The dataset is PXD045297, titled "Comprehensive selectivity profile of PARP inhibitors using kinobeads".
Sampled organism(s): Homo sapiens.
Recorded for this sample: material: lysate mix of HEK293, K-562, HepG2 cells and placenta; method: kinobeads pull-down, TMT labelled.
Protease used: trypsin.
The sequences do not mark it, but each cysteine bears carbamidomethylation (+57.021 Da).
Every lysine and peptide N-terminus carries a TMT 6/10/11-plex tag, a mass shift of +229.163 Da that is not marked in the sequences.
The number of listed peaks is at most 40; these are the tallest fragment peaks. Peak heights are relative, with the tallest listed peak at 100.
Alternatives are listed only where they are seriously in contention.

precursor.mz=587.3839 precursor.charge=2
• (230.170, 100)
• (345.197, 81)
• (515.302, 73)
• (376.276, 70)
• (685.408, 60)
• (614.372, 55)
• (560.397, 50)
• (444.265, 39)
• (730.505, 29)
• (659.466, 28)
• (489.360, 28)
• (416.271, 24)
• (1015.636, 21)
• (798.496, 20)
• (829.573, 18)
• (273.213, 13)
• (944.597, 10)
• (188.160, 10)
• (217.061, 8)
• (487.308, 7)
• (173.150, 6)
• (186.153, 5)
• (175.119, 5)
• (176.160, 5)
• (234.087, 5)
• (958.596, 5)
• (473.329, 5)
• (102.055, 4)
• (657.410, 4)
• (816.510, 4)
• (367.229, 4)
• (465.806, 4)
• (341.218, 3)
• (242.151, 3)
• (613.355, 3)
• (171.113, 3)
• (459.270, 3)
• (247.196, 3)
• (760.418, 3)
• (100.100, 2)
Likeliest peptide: DVAVAIK (99%)
Mods: only the fixed ones
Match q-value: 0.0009
Source protein: Ephrin type-A receptor 7 (EPHA7, Q15375)
Organism: Homo sapiens
Measured neutral mass: 1172.753 Da
Order taken from the database: none
Marked peaks: 171.113 (internal-VA), 230.170 (whole tag), 242.151 (internal-AVA), 341.218 (internal-VAVA), 345.197 (b1), 376.276 (y1), 416.271 (a2), 444.265 (b2), 487.308 (a3), 489.360 (y2), 515.302 (b3), 560.397 (y3), 614.372 (b4), 657.410 (a5), 659.466 (y4), 685.408 (b5), 730.505 (y5), 798.496 (b6), 829.573 (y6)